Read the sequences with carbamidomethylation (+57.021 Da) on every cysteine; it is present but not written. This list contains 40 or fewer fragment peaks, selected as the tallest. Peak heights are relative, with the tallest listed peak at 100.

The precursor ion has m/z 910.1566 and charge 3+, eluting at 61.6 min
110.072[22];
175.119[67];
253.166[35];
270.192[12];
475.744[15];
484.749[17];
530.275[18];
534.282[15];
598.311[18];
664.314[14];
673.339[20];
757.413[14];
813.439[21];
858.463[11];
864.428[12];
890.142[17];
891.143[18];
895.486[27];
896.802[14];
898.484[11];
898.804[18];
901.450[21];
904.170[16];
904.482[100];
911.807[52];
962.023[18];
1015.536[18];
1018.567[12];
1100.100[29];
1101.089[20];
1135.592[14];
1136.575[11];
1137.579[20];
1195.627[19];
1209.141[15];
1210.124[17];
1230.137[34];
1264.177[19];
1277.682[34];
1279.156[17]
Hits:
1. LRMEYLSLMHAIVRTTPYLQHR | high, 90%
Modifications: none
Elemental formula: C122H198N36O31S2
Theoretical neutral mass: 2727.4465 Da
Share of listed intensity explained: 53%
Cleavages seen: 10 of 21
Protein match: NCK-interacting protein with SH3 domain (NCKIPSD, Q9NZQ3)
Protein positions: 656-677
Protein's organism: Homo sapiens
Precursor neutral mass: 2727.448 Da
Stretches of unproven order: L1-R2, M3-E4, S7-M9, H10-A11, I12-R14, P17-Q20
Peaks accounted for: 175.119 y1, 813.439 y6, 1015.536 y8, 962.023 y16^2, 1018.567 y17^2, 1100.100 y18^2, 1230.137 y20^2, 270.192 b2, 530.275 b4, 1137.579 b9, 673.339 b11^2, 1209.141 b20^2, 1277.682 b21^2, 253.166 b2-NH3, 904.482 p-NH3^3, 110.072 imm. H

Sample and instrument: The sample was taken from Homo sapiens. The sample was digested using trypsin. MS/MS fragmentation: HCD.